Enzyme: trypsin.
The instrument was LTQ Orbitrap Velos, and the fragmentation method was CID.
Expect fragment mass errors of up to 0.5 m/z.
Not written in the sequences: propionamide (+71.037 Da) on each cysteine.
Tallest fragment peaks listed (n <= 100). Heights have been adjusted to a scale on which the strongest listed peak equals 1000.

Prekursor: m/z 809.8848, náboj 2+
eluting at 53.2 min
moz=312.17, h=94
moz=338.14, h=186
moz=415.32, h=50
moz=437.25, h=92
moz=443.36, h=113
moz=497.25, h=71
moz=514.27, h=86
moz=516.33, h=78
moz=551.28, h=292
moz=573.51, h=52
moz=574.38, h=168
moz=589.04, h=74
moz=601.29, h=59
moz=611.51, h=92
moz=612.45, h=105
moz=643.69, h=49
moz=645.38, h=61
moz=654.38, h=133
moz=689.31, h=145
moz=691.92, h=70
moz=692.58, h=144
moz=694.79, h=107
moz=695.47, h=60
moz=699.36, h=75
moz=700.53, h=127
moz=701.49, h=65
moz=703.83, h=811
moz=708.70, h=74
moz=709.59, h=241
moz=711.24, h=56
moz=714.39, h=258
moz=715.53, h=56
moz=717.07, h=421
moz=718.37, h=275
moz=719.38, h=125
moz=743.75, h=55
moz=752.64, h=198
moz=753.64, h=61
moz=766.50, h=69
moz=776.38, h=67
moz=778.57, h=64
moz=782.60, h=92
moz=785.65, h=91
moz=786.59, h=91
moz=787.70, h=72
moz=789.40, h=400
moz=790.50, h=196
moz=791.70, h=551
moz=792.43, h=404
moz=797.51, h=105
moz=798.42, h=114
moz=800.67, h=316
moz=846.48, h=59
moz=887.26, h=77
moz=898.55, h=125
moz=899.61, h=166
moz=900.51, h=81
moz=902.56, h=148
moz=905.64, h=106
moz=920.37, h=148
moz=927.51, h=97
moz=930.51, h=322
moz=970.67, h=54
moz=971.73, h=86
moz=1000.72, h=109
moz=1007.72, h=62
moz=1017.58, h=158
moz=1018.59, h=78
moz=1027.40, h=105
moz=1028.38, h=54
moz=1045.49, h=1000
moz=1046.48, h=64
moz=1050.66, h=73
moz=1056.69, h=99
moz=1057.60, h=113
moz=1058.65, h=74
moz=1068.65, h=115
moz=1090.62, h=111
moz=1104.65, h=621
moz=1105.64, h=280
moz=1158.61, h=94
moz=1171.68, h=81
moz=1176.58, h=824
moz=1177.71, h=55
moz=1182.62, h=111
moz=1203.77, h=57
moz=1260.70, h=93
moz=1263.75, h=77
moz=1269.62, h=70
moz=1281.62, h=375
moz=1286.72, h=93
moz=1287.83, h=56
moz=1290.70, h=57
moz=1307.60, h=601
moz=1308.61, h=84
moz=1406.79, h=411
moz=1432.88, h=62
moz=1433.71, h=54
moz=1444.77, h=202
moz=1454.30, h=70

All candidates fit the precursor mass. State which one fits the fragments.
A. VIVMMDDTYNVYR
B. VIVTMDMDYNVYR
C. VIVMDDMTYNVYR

A. b and y ions matched to peaks: 21 for A, 16 for B and 17 for C.

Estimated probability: 99%
Labelled peaks: 338.14 -> y2, 437.25 -> y3, 551.28 -> y4, 714.39 -> y5, 930.51 -> y7, 1045.49 -> y8, 1176.58 -> y9, 589.04 -> y9 2+, 1307.60 -> y10, 654.38 -> y10 2+, 1406.79 -> y11, 703.83 -> y11 2+, 312.17 -> b3, 443.36 -> b4, 574.38 -> b5, 689.31 -> b6, 1068.65 -> b9, 1182.62 -> b10, 1281.62 -> b11, 1444.77 -> b12, 798.42 -> y6-NH3, 1050.66 -> b9-H2O, 1263.75 -> b11-H2O, 415.32 -> a4, 776.38 -> a7, 800.67 -> p-H2O 2+, 715.53 -> y5 isotope, 1046.48 -> y8 isotope, 1177.71 -> y9 isotope, 1308.61 -> y10 isotope